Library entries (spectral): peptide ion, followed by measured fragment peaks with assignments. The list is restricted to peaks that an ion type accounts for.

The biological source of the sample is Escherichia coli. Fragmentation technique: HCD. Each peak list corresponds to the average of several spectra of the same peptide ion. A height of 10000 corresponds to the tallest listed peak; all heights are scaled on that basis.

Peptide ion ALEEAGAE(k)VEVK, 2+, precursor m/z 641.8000
102.055 ... 2125 immonium E; 129.102 ... 7851 y1-18; 130.087 ... 6019 y1-17;
147.113 ... 8257 y1; 157.134 ... 10000 a2; 185.129 ... 4188 b2;
200.103 ... 967 int. AGA; 246.181 ... 3298 y2; 314.172 ... 945 b3;
357.213 ... 1306 y3-18; 411.687 ... 1261 y8-18^2; 412.184 ... 895 y8-17^2;
420.693 ... 1304 y8^2; 476.209 ... 1475 y9-18^2; 485.216 ... 908 y9^2;
540.732 ... 941 y10-18^2; 606.278 ... 1173 y11^2; 632.792 ... 3458 prec-18^2;
781.308 ... 971 a8; 809.300 ... 3636 b8; 840.378 ... 1476 y8;
880.372 ... 4753 a9; 908.366 ... 3663 b9; 951.411 ... 1303 y9-18;
1037.410 ... 2317 b10; 1080.454 ... 1715 y10-18; 1098.467 ... 1035 y10
Probability: 99%

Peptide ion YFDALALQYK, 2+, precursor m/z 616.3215
101.071 ... 684 immonium Q; 120.081 ... 4163 immonium F; 129.103 ... 1968 y1-18;
130.087 ... 514 y1-17; 136.076 ... 10000 immonium Y; 147.113 ... 907 y1;
159.077 ... 241 int. DA-28; 187.072 ... 295 int. DA; 242.151 ... 553 int. LQ;
256.166 ... 769 int. ALA; 263.103 ... 413 int. FD; 283.145 ... 5005 a2;
300.156 ... 1038 int. DAL; 310.177 ... 886 y2; 311.140 ... 679 b2;
313.188 ... 404 int. ALQ; 334.141 ... 453 int. FDA; 371.193 ... 1013 int. DALA;
420.225 ... 450 y3-18; 421.211 ... 577 y3-17; 426.167 ... 1197 b3;
438.236 ... 581 y3; 551.321 ... 851 y4; 622.358 ... 1444 y5;
735.441 ... 995 y6; 776.404 ... 525 b7-18; 806.481 ... 899 y7;
921.505 ... 3018 y8; 1068.574 ... 671 y9
Probability: 99%

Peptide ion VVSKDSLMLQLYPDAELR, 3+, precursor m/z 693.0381
158.093 ... 311 y1-17; 171.150 ... 1940 a2; 173.129 ... 631 int. SL-28;
175.120 ... 2098 y1; 185.092 ... 438 int. PD-28; 187.108 ... 433 int. VS;
199.145 ... 1136 b2; 201.124 ... 708 int. SL; 213.087 ... 424 int. PD;
288.204 ... 1738 y2; 350.685 ... 1992 y6^2; 413.167 ... 414 int. PDAE;
432.217 ... 511 y7^2; 487.274 ... 490 b9^2; 488.284 ... 2856 y4;
551.303 ... 723 b10^2; 603.312 ... 1199 y5; 700.364 ... 10000 y6;
729.421 ... 1212 b7; 842.449 ... 390 b8-18; 860.457 ... 2722 b8;
863.428 ... 4163 y7; 973.540 ... 1246 b9; 976.511 ... 2991 y8;
1087.554 ... 506 y9-17; 1101.600 ... 1260 b10; 1104.571 ... 712 y9;
1214.673 ... 422 b11
Probability: 99%